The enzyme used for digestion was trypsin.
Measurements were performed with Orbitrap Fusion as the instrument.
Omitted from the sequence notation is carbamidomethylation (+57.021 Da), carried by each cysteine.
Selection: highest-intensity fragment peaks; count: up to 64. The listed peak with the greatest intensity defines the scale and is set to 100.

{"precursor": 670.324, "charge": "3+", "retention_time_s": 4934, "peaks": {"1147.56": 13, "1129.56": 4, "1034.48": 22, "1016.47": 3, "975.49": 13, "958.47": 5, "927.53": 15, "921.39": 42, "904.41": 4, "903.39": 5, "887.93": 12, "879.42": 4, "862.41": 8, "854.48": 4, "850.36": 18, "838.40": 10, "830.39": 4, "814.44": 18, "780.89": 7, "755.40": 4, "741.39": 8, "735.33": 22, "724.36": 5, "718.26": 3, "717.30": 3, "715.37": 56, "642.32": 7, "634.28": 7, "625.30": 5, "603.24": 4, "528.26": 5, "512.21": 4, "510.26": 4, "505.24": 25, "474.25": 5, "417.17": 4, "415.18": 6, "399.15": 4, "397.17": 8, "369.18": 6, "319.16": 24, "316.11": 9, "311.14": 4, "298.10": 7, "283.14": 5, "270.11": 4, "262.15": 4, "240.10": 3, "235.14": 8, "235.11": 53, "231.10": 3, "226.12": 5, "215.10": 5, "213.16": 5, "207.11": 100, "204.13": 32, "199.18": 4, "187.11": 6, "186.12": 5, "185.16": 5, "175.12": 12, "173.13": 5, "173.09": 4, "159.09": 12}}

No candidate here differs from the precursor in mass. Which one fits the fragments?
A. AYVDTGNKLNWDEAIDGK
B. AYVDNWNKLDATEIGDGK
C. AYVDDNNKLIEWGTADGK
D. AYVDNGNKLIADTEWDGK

Choose D, AYVDNGNKLIADTEWDGK.

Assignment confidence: very strong
Fragment matches: y2 204.13; y3 319.16; y4 505.24; y5 634.28; y6 735.33; y7 850.36; y8 921.39; y9 1034.48; y10 1147.56; y14++ 780.89; y15++ 838.40; y16++ 887.93; b2 235.11; b8 862.41; b9 975.49; y2-H2O 186.12; y2-NH3 187.11; y7-NH3++ 417.17; y8-H2O 903.39; y9-H2O 1016.47; y16-NH3++ 879.42; b6-NH3 603.24; b9-NH3 958.47; a2 207.11; int VD 215.10; int TE 231.10; immonium W 159.09